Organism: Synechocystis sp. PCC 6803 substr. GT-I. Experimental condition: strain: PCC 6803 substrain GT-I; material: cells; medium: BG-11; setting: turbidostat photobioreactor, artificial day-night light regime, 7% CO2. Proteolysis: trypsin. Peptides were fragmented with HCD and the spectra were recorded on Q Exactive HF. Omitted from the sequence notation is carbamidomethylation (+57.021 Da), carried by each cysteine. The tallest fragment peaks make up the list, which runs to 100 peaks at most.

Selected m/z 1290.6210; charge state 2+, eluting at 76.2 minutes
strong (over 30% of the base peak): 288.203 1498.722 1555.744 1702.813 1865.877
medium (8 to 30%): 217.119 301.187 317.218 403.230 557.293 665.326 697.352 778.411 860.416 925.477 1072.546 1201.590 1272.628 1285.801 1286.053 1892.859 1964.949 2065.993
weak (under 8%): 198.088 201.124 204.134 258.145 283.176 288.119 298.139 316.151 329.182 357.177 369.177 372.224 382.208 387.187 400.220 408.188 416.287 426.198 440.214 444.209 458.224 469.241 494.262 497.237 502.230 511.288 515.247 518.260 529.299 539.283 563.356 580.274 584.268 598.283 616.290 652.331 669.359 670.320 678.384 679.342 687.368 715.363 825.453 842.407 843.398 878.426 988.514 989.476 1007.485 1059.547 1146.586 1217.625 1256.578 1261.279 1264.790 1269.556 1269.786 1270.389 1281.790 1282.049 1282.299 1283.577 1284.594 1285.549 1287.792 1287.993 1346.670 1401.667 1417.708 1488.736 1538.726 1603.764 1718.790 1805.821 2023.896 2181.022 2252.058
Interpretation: GTGIADTVYFGPEAEFFLFDDIR
Conf.: very high
Monoisotopic mass: 2579.2220 Da
Protein's organism: Synechocystis sp.
Observed mass: 2579.227 Da
Stretches of unproven order: G1-I4, I22-R23
Peak annotations: 288.203: y(2), 403.230: y(3), 518.260: y(4), 665.326: y(5), 778.411: y(6), 925.477: y(7), 1072.546: y(8), 1201.590: y(9), 1272.628: y(10), 1401.667: y(11), 1498.722: y(12), 1555.744: y(13), 1702.813: y(14), 1865.877: y(15), 1964.949: y(16), 2065.993: y(17), 2181.022: y(18), 2252.058: y(19), 329.182: b(4), 400.220: b(5), 515.247: b(6), 616.290: b(7), 715.363: b(8), 878.426: b(9), 1538.726: y(13)-NH3, 843.398: y(14)-NH3²⁺, 198.088: b(3)-H2O, 382.208: b(5)-H2O, 497.237: b(6)-H2O, 598.283: b(7)-H2O, 697.352: b(8)-H2O, 860.416: b(9)-H2O, 1007.485: b(10)-H2O, 301.187: a(4), 372.224: a(5), 687.368: a(8), 201.124: int. TV, 288.119: int. ADT, 298.139: int. PEA, 316.151: int. DTV, 357.177: int. GIAD
Likely co-fragmented peptide: EVASGLMSSDDAAEASAYFDFVIGK (2+), giving 204.134: y(2), 317.218: y(3), 387.187: b(4), 416.287: y(4), 444.209: b(5), 557.293: b(6), 563.356: y(5), 678.384: y(6), 825.453: y(7), 988.514: y(8), 1059.547: y(9), 1146.586: y(10), 1217.625: y(11), 1346.670: y(12), 1417.708: y(13), 1488.736: y(14), 1603.764: y(15), 1718.790: y(16), 1805.821: y(17), 1892.859: y(18), 2023.896: y(19)